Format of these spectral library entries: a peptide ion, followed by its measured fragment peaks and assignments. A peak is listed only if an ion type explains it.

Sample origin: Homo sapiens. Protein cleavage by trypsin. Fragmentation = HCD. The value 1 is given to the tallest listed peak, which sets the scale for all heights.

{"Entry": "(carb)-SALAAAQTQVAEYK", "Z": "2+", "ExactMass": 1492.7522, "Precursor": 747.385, "msms": [[102.055,0.04,"imm. E"],[129.102,0.08,"y1-H2O"],[130.086,0.04,"y1-NH3"],[136.076,0.27,"imm. Y"],[147.113,0.18,"y1"],[157.133,0.04,"int. AL-CO"],[184.072,0.49,"b2-H2O"],[185.128,0.10,"int. AL"],[200.103,0.03,"int. AQ"],[202.082,0.48,"b2"],[256.164,0.08,"int. ALA"],[287.171,0.33,"a3"],[310.176,0.20,"y2"],[315.166,1.00,"b3"],[386.203,0.81,"b4"],[421.209,0.06,"y3-H2O"],[439.218,0.13,"y3"],[457.241,0.45,"b5"],[510.256,0.23,"y4"],[528.278,0.13,"b6"],[609.324,0.10,"y5"],[737.384,0.09,"y6"],[757.383,0.04,"b8"],[838.430,0.26,"y7"],[949.463,0.09,"y8-NH3"],[966.490,0.22,"y8"],[1037.526,0.51,"y9"],[1108.563,0.51,"y10"],[1161.589,0.04,"y11-H2O"],[1179.599,0.34,"y11"]]}
Chance of being right: 0.99

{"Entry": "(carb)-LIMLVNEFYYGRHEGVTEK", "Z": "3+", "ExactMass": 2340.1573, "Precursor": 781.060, "msms": [[217.137,0.20,"int. IM-CO"],[242.186,0.05,"a2"],[245.132,0.20,"int. IM"],[270.181,0.78,"b2"],[358.215,0.05,"int. IML"],[377.204,0.11,"y3"],[391.161,0.07,"int. NEF"],[401.221,0.39,"b3"],[514.314,0.17,"b4"],[533.292,0.11,"y5"],[669.823,0.10,"y11^2+"],[743.361,0.09,"y12^2+"],[743.863,0.09,"y12^2+ iso1"],[799.387,0.06,"y7"],[807.880,0.07,"y13^2+"],[864.899,0.59,"y14^2+"],[905.429,0.08,"y15-H2O^2+"],[914.437,0.70,"y15^2+"],[970.979,0.63,"y16^2+"],[1012.515,0.10,"y9"],[1036.501,1.00,"y17^2+"],[1093.046,0.32,"y18^2+"],[1338.643,0.11,"y11"],[1485.691,0.09,"y12"]]}
Chance of being right: 0.99

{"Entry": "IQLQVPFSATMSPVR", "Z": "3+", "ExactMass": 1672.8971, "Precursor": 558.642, "msms": [[120.081,0.25,"imm. F"],[175.120,0.07,"y1"],[217.134,0.14,"int. PF-CO"],[225.124,0.13,"b2-NH3"],[242.150,0.88,"b2"],[245.130,0.09,"int. PF"],[314.150,0.18,"int. PFS-H2O"],[332.160,0.13,"int. PFS"],[341.219,0.23,"int. LQV"],[355.233,0.12,"b3"],[371.242,0.27,"y3"],[415.713,0.14,"y8-H2O^2+"],[440.264,0.28,"y4-H2O"],[458.274,1.00,"y4"],[469.278,0.18,"int. QLQV"],[483.296,0.21,"b4"],[537.775,0.36,"y10-H2O^2+"],[546.781,0.25,"y10^2+"],[552.633,0.09,"precursor-H2O^3+"],[554.366,0.07,"a5"],[582.362,0.98,"b5"],[589.314,0.72,"y5"],[679.418,0.16,"b6"],[690.362,0.84,"y6"],[707.881,0.08,"y13-H2O^2+"],[761.399,0.29,"y7"],[826.487,0.13,"b7"],[830.424,0.14,"y8-H2O"],[848.432,0.51,"y8"],[895.504,0.12,"b8-H2O"],[913.512,0.08,"b8"],[984.563,0.13,"b9"],[995.500,0.09,"y9"],[1074.543,0.29,"y10-H2O"],[1092.552,0.13,"y10"]]}
Chance of being right: 0.99